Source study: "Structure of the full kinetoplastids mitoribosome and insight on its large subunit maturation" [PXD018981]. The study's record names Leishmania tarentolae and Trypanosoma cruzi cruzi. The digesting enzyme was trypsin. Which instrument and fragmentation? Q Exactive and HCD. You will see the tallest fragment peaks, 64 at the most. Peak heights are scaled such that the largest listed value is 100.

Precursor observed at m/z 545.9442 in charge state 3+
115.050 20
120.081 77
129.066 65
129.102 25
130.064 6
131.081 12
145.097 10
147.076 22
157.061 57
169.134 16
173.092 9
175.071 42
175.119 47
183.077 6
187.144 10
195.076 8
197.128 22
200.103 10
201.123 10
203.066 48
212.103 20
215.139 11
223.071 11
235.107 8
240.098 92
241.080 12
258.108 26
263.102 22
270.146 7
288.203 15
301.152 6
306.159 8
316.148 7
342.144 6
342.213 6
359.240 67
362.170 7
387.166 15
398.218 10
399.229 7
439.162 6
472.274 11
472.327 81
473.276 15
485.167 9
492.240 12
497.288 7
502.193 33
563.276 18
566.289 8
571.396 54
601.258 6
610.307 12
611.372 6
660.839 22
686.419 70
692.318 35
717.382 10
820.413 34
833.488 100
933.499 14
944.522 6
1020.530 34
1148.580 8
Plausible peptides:
* SDLTAQSLKEAWMR [very high, 99%]
Modified residues: none
Chemical formula: C70H114N20O23S
Precursor neutral mass: 1634.811 Da
Ion assignments:
115.050 20 ?
120.081 77 ?
129.066 65 ?
129.102 25 ?
130.064 6 ?
131.081 12 ?
145.097 10 ?
147.076 22 ?
157.061 57 ?
169.134 16 ?
173.092 9 ?
175.071 42 a2+
175.119 47 y1+
183.077 6 ?
187.144 10 ?
195.076 8 ?
197.128 22 ?
200.103 10 ?
201.123 10 ?
203.066 48 b2+
212.103 20 ?
215.139 11 ?
223.071 11 ?
235.107 8 ?
240.098 92 ?
241.080 12 ?
258.108 26 ?
263.102 22 ?
270.146 7 ?
288.203 15 ?
301.152 6 TAQ internal
306.159 8 y2+
316.148 7 b3+
342.144 6 ?
342.213 6 ?
359.240 67 ?
362.170 7 ?
387.166 15 EAW internal
398.218 10 ?
399.229 7 ?
439.162 6 ?
472.274 11 ?
472.327 81 ?
473.276 15 ?
485.167 9 ?
492.240 12 y3+
497.288 7 ?
502.193 33 ?
563.276 18 y4+
566.289 8 y9-NH3++
571.396 54 ?
601.258 6 ?
610.307 12 ?
611.372 6 ?
660.839 22 y11++
686.419 70 ?
692.318 35 y5+
717.382 10 y12++
820.413 34 y6+
833.488 100 ?
933.499 14 y7+
944.522 6 ?
1020.530 34 y8+
1148.580 8 y9+
Further peaks fit a co-eluting peptide: EQFDVIALR, 2+, precursor 545.80. Ions: b2+ 258.108, y2+ 288.203, y3+ 359.240, y4+ 472.327, y5+ 571.396, y6+ 686.419, y7+ 833.488